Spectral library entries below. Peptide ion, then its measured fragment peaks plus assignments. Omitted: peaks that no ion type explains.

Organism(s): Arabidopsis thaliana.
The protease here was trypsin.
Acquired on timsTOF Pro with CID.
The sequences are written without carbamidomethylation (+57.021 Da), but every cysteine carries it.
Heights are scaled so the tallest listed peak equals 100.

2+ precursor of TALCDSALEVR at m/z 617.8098
345.160:13 internal ALC
475.223:11 y8++
523.260:23 y9-NH3++
587.345:13 y5
674.387:34 y6
789.423:100 y7
949.445:90 y8
1062.542:96 y9
Probability: 0.99